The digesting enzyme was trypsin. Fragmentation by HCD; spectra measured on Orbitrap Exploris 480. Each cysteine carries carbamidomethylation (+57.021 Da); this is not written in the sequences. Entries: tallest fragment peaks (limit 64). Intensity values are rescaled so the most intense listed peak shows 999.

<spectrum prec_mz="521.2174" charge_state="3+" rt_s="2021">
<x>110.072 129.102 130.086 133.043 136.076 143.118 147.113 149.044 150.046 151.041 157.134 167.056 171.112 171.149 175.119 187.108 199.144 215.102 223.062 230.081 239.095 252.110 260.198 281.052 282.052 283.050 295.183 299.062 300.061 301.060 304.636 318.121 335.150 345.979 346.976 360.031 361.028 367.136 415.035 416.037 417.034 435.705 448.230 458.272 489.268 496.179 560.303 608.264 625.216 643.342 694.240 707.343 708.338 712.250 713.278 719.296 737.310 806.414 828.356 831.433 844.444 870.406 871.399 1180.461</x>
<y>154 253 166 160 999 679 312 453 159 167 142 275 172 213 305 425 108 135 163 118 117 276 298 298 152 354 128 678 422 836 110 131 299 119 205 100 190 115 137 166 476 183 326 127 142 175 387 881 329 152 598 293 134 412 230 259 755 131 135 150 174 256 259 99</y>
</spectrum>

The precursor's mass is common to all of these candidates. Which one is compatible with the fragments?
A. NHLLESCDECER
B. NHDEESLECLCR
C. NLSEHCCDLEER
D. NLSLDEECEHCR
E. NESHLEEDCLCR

Selected: B, NHDEESLECLCR.

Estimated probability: 0.99
Peak annotations:
ion	m/z
y1+	175.119
y2+	335.150
y3+	448.230
y4+	608.264
y4++	304.636
y5+	737.310
b2+	252.110
b3+	367.136
b4+	496.179
b5+	625.216
b6+	712.250
y2-NH3+	318.121
y5-H2O+	719.296
b6-H2O+	694.240
H immonium	110.072
C(cam) immonium	133.043
Looks chimeric with: GLYM[Oxidation]ANDLK, 2+, precursor 520.76. Ions: y1+ 147.113, b2+ 171.112, y2+ 260.198, y4+ 489.268, y5+ 560.303, y6+ 707.343, y7+ 870.406